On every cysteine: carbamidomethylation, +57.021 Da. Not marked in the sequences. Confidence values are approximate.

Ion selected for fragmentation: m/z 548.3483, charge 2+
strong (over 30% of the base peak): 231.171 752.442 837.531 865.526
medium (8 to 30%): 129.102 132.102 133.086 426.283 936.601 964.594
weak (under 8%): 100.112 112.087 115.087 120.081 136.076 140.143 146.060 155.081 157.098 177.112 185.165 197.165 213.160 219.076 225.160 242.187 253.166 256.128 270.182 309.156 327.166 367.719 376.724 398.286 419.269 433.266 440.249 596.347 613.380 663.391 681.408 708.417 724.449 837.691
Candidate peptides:
* GVLRPGTALVL: 0.99
Mods: none | Elemental formula: C50H90N14O13 | Monoisotopic mass: 1094.6812 Da | Mass error: +0.8 ppm | Matched intensity: 85% | Backbone bonds with an ion: 7 of 10 | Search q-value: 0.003 | Taxon: Homo sapiens | Neutral mass: 1094.682 Da | Residues whose order the peaks leave open: G1-V2, P5-T7
Peak annotations:
- 132.102: y1+
- 231.171: y2+
- 157.098: b2+
- 270.182: b3+
- 426.283: b4+
- 681.408: b7+
- 752.442: b8+
- 376.724: b8++
- 865.526: b9+
- 433.266: b9++
- 964.594: b10+
- 213.160: y2-H2O+
- 253.166: b5-H2O++
- 663.391: b7-H2O+
- 367.719: b8-H2O++
- 129.102: a2+
- 242.187: a3+
- 398.286: a4+
- 724.449: a8+
- 837.531: a9+
- 936.601: a10+
- 155.081: int PG
- 256.128: int PGT
- 327.166: int PGTA
- 440.249: int PGTAL
- 112.087: immonium R-NH3

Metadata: The sample analysed here came from Homo sapiens. The sample: material: skin stratum corneum (tape strip); clinical group: actinic keratosis lesion. Digestion enzyme: trypsin. Which instrument and fragmentation? Q Exactive and HCD.